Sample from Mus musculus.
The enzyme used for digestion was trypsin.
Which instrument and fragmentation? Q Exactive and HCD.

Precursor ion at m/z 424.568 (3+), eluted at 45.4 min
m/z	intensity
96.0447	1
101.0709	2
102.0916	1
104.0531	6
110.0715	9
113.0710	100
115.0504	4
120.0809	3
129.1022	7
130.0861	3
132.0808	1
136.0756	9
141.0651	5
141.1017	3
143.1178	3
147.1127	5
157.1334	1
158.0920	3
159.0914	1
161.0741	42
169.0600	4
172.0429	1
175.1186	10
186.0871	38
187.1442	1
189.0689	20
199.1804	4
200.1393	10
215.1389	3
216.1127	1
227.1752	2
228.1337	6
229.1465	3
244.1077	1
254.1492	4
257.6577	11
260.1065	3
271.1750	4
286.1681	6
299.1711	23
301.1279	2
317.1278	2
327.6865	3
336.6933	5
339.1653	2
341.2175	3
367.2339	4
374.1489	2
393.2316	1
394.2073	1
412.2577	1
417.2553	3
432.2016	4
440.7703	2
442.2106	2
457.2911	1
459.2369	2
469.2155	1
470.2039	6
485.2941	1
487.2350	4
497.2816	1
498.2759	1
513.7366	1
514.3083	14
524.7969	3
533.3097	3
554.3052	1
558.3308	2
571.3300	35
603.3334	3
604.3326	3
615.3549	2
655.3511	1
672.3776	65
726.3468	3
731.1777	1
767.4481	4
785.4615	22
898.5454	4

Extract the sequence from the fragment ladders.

A precursor at m/z 424.568 with charge 3+ means a neutral mass of 1270.682 Da.

y series (read from the C-terminus; start 19.018, water plus a proton):
y1 175.1186: +156.1008 = R
y(n) 417.2553: +242.1367 = a gap that fits E + L/I, or K + N (order open)
y(n) 514.3083: +97.0530 = P
y(n) 571.3300: +57.0217 = G
y(n) 672.3776: +101.0476 = T
y(n) 785.4615: +113.0839 = L/I
y(n) 898.5454: +113.0839 = L/I
Going from the last y ion to the whole peptide (MH+): 373.14 = a gap of unknown composition

We read the b series from the N-terminus, starting from a proton (1.007):
b2 189.0689: +188.0616 = a gap that fits G + M, or S + T (order open)
b3 260.1065: +71.0376 = A
b4 374.1489: +114.0424 = N
b5 487.2350: +113.0861 = L/I

These singly charged ions give only part of the sequence: (188.0616 Da)ANLLTGP(242.1367 Da)R. L = Leu or Ile.

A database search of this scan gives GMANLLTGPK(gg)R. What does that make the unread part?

188.0616: GM, 188.062 by calculation
242.1367: K(gg), 242.138 by calculation
Total: 1270.682 Da calculated, 1270.682 Da from the precursor.

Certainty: secure
Annotation:
y1	175.1186
y2	417.2553
y3	514.3083
y3(2+)	257.6577
y4	571.3300
y4(2+)	286.1681
y5	672.3776
y5(2+)	336.6933
y6	785.4615
y6(2+)	393.2316
y7	898.5454
b2	189.0689
b3	260.1065
b4	374.1489
b5	487.2350
y1-NH3	158.0920
y3-NH3	497.2816
y4-NH3	554.3052
y5-NH3	655.3511
y5-H2O(2+)	327.6865
y6-H2O	767.4481
y7-H2O(2+)	440.7703
y9-H2O(2+)	533.3097
b5-NH3	470.2039
a2	161.0741
a5	459.2369
internal AN	186.0871
internal LT-CO	187.1442
internal LL-CO	199.1804
internal NL-CO	200.1393
internal LT	215.1389
internal LL	227.1752
internal NL	228.1337
internal ANL	299.1711
internal MAN	317.1278
internal NLL	341.2175
internal ANLL	412.2577
Imm-M	104.0531